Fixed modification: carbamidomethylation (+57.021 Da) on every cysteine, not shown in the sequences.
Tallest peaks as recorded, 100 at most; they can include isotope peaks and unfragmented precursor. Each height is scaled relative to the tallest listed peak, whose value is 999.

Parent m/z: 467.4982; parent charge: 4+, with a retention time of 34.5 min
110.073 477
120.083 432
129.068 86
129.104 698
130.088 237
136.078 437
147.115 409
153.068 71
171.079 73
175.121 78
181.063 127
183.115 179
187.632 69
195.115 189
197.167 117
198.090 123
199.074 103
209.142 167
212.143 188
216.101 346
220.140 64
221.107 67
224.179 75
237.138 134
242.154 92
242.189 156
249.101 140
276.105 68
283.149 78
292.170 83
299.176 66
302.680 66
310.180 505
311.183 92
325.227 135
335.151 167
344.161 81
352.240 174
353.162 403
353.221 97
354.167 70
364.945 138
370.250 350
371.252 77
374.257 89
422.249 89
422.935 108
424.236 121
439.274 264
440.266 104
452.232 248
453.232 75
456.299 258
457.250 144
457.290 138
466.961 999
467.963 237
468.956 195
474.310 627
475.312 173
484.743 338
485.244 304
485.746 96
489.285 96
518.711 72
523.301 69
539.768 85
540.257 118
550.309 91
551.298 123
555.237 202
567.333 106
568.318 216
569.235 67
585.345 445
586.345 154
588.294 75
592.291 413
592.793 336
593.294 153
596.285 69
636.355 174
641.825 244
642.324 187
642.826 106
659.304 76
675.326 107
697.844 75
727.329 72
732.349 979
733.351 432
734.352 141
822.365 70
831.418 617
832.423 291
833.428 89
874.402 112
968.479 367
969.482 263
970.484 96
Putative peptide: KIQSQVSQHVGSMFYK
Assignment confidence: almost certain
Formula: C83H131N23O24S | Theoretical neutral mass: 1865.9458 Da | Mass error: +9.6 ppm | Explained intensity: 68% | Species: Homo sapiens | Residues whose order the peaks leave open: K1-I2, S4-Q5, S7-Q8
Peak labels: immonium H 110.073, immonium F 120.083, y1-H2O 129.104, y1-NH3 130.088, immonium Y 136.078, y1 147.115, internal QS-H2O 198.090, internal HV-CO 209.142, internal QS 216.101, b4-H2O^2 220.140, b2-H2O 224.179, internal HV 237.138, internal IQ 242.154, b2 242.189, internal GSM 276.105, y2-H2O 292.170, y2 310.180, y2+i 311.183, internal SQH-H2O 335.151, internal QSQ 344.161, b3-H2O 352.240, internal SQH 353.162, b3-NH3 353.221, internal SQH+i 354.167, b3 370.250, b3+i 371.252, b4-H2O 439.274, internal VSQH 452.232, internal VSQH+i 453.232, y3 457.250, y8^2 484.743, y8^2+i 485.244, y8^2+2i 485.746, y9-H2O^2 539.768, y9-NH3^2 540.257, b5-H2O 567.333, b10^2 568.318, b5 585.345, b5+i 586.345, y4 588.294, y10^2 592.291, y10^2+i 592.793, y10^2+2i 593.294, y11^2 641.825, y11^2+i 642.324, y11^2+2i 642.826, y5 675.326, y6 732.349, y6+i 733.351, y6+2i 734.352, y7 831.418, y7+i 832.423, y7+2i 833.428, y8 968.479, y8+i 969.482, y8+2i 970.484

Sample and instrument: Organism: Homo sapiens. Fragmentation was carried out by HCD.